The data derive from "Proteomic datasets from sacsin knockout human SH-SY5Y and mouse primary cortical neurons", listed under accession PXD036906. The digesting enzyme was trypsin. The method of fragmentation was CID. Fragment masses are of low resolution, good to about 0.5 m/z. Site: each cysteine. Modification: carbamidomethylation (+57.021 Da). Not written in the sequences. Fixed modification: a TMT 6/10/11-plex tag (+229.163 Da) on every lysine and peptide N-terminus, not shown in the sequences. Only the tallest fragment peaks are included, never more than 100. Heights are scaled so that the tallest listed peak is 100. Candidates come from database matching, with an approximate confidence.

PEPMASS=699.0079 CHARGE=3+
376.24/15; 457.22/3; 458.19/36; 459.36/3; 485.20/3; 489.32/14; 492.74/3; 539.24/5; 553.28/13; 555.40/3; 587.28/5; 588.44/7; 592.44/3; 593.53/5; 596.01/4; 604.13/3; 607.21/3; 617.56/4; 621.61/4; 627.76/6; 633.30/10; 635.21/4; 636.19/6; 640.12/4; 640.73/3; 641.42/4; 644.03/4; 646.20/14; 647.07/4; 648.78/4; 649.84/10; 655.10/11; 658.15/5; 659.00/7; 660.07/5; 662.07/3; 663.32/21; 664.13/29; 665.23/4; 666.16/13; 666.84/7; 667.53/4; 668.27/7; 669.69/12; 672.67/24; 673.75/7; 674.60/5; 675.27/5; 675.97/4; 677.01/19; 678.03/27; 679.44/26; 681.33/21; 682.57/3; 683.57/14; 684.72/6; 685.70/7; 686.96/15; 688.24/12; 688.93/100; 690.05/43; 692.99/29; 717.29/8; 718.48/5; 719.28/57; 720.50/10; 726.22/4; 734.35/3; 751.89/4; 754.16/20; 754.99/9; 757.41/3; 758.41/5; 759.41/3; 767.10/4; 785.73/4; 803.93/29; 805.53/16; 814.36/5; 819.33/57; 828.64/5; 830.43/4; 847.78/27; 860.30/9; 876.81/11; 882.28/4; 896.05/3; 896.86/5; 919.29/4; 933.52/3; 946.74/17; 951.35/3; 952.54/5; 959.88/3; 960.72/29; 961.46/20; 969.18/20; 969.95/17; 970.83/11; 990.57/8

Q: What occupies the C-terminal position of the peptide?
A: R, arginine.

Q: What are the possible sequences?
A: LNFDYSYGYREPGER, 0.99

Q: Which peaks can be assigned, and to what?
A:
  688.93 y11(2+)
  819.33 b11(2+)
  719.28 b4
  458.19 y4
  692.99 p-H2O(3+)
  677.01 b9(2+)
  876.81 y14(2+)
  459.36 y4 isotope
  457.22 b2

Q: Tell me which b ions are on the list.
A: b2, b4, b9 and b11.